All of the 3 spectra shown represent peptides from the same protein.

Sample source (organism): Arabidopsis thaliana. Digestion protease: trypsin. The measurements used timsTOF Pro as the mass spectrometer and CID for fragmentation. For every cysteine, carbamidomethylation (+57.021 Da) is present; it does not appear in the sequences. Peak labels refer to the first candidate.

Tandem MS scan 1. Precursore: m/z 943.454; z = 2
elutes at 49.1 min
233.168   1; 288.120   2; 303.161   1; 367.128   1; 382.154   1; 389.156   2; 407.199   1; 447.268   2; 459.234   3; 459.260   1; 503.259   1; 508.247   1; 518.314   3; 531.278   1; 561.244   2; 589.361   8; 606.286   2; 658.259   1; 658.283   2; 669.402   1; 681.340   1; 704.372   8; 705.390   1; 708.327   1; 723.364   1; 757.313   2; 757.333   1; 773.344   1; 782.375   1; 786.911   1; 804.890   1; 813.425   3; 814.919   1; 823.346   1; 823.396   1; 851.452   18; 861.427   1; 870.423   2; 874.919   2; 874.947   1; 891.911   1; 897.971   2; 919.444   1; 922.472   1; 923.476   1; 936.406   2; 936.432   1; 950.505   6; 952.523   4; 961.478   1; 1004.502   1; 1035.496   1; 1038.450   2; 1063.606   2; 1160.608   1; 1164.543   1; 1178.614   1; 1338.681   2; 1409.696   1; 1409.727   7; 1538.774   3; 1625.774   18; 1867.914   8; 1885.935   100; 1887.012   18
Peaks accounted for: 233.17 a2; 288.12 internal-SEA; 447.27 y4; 459.23 b4-H2O; 518.31 y5; 704.37 y7; 804.89 y15-NH3++; 823.35 b7; 851.45 y8; 861.43 y16-NH3++; 870.42 b16++; 936.41 b8; 950.51 y9; 1035.50 b9; 1063.61 y10; 1160.61 y11-H2O; 1164.54 b10-H2O; 1178.61 y11; 1338.68 y12; 1409.70 y13; 1625.77 y15; 1885.94 precursor
Candidates, best first:
  FLSEACDLVFDAASRGK (0.99)

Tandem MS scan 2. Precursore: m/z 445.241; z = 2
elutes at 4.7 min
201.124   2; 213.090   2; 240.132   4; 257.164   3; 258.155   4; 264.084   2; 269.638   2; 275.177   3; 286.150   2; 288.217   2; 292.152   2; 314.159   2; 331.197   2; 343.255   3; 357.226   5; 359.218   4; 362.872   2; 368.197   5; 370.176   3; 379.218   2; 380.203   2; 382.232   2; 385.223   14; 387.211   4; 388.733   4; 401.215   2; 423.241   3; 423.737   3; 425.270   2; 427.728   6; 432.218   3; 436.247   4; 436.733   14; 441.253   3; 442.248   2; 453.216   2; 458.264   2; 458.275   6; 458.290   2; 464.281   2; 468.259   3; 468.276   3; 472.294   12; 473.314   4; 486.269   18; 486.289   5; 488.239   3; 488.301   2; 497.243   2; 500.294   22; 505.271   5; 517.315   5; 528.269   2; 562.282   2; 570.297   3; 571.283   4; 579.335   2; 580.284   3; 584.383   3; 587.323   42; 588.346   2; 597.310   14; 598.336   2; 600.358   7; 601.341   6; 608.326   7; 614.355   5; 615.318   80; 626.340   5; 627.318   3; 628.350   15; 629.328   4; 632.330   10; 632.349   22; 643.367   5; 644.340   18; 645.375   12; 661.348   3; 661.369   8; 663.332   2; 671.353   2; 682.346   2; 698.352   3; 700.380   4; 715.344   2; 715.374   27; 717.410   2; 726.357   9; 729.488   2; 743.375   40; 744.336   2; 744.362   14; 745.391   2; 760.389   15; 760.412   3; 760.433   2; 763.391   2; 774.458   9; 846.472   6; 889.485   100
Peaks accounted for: 201.12 a2; 257.16 y2-H2O; 275.18 y2; 357.23 a3; 368.20 b3-NH3; 379.22 y6-NH3++; 385.22 b3; 436.25 precursor-H2O++; 436.73 precursor-NH3++; 458.28 a4; 468.26 b4-H2O; 486.27 b4; 488.24 y4-NH3; 505.27 y4; 587.32 a5; 597.31 b5-H2O; 615.32 b5; 643.37 y5-H2O; 644.34 y5-NH3; 661.37 y5; 726.36 b6-NH3; 743.38 b6; 774.46 y6; 889.49 precursor
Candidates, best first:
  DLRTEQK (0.99)

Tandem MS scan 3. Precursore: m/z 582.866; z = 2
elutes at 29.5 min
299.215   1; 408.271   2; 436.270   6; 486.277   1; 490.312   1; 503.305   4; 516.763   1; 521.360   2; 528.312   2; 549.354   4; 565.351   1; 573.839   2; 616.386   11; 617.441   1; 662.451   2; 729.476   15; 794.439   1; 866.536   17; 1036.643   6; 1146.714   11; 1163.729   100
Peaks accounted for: 299.22 b3; 436.27 b4; 486.28 y4-NH3; 490.31 y8++; 503.31 y4; 521.36 a5; 549.35 b5; 616.39 y5; 662.45 b6; 729.48 y6; 866.54 y7; 1036.64 y9
Candidates, best first:
  KGIHIINLTR (0.99)

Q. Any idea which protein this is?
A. Small ribosomal subunit protein uS2c (rps2, P56797).

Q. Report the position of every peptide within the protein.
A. KGIHIINLTR (40-49), FLSEACDLVFDAASRGK (53-69), DLRTEQK (120-126).

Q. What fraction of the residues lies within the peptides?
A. Coverage 14% (34/236 residues).